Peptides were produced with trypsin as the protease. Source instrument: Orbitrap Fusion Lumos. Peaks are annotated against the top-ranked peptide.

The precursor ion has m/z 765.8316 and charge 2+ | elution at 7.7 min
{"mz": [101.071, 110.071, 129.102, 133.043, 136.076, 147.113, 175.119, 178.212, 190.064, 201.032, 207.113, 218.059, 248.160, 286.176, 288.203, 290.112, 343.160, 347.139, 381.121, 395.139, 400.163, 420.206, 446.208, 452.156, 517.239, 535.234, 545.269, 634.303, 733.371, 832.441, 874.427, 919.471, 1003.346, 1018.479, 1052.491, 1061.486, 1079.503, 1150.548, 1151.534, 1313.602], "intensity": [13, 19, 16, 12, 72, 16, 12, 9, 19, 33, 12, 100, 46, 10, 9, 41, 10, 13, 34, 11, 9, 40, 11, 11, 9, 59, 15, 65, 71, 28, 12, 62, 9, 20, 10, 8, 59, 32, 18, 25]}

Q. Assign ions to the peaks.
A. 147.113: y1 +K, 248.160: y2 +T, 420.206: y4 +GD, 535.234: y5 +D, 634.303: y6 +V, 733.371: y7 +V, 832.441: y8 +V, 919.471: y9 +S, 1079.503: y10 +C[Carbamidomethyl], 1150.548: y11 +A, 1313.602: y12 +Y, 218.059: b2 +GC[Carbamidomethyl], 381.121: b3 +Y, 452.156: b4 +A, 129.102: y1-H2O, 1061.486: y10-H2O, 190.064: a2, 286.176: int(SVV), 347.139: int(C[Carbamidomethyl]SV), 395.139: int(C[Carbamidomethyl]YA), 446.208: int(C[Carbamidomethyl]SVV), 133.043: imm. C(cam), 136.076: imm. Y

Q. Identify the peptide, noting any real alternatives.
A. GC[Carbamidomethyl]YAC[Carbamidomethyl]SVVVDGDTK - secure